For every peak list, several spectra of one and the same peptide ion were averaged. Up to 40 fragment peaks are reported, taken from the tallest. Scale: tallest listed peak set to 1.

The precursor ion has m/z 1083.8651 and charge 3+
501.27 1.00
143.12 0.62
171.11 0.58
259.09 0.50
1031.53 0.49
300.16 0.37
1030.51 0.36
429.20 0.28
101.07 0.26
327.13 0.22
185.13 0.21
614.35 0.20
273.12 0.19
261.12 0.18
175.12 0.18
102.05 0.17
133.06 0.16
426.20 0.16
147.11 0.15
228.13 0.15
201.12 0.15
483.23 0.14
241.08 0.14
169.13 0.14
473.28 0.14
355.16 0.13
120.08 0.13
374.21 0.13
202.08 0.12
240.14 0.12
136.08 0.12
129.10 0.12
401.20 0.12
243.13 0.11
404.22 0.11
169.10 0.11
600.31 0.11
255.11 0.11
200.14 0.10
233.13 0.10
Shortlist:
1. GLEMGTVYHALGSQIDVVEM[+15.9949]FDQVIPAADK	0.55
2. GLEM[+15.9949]GTVYHALGSQIDVVEMFDQVIPAADK	0.05
Localization is not certain.
Assigned peaks (best match):
101.07 → immonium Q
102.05 → immonium E
120.08 → immonium F
129.10 → y(1)-H2O
136.08 → immonium Y
143.12 → a(2)
147.11 → y(1)
169.10 → int PA
171.11 → b(2)
185.13 → int AL
200.14 → int QV-CO
201.12 → int TV
228.13 → int QV
240.14 → int PAA
243.13 → int LE
255.11 → int GSQ-H2O
273.12 → int GSQ
300.16 → b(3)
355.16 → int PAAD
404.22 → y(4)
501.27 → y(5)
614.35 → y(6)
1030.51 → y(19)-H2O^2

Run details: The sample comes from Escherichia coli. Method used for fragmentation: HCD.